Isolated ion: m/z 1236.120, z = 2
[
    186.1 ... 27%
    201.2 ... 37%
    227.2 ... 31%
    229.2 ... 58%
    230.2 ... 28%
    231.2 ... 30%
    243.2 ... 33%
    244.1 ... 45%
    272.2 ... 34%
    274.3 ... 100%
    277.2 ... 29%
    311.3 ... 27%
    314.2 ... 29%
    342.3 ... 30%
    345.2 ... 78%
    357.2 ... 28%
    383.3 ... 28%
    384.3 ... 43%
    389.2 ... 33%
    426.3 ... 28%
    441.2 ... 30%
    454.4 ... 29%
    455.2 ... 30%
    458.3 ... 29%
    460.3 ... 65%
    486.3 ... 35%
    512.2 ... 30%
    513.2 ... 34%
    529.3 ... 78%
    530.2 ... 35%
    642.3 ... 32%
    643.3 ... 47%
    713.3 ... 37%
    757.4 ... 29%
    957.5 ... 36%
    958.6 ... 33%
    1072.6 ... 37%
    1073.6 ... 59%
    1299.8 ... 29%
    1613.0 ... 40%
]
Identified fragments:
ion	m/z
y_3	345.2
y_5	529.3
y_6	643.3
y_7	757.4
y_9	957.5
y_10	1072.6
b_4	389.2
b_5	460.3
y_2-NH3	231.2
b_6-H2O	513.2
b_7-H2O	642.3
y_5 isotope	530.2
Peptide call: SGMLAAESIIEALIDAENNPSPTK, probability 0.90
Molecular formula: C105H175N27O39S
Calculated monoisotopic mass: 2470.2261 Da
Intensity explained: 34%
Cleavages seen: 8 of 23
Protein: Electron transfer flavoprotein-ubiquinone oxidoreductase (552343, A0A7M7R8Q0)
Protein positions: 395-418
Protein's organism: Apis mellifera
Neutral mass: 2470.225 Da
Stretches of unproven order: S1-L4, A6-I14, A16-E17, P20-S21, P22-K24

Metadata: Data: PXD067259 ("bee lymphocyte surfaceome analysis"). Source organism: Apis mellifera. Sample conditions: material: hemocytes; extract: cell-surface tryptic shaving peptides. Cleavage enzyme: trypsin. For these measurements the instrument was Orbitrap Exploris 240 and fragmentation was done by HCD. Fragment m/z values are accurate only to about 0.5.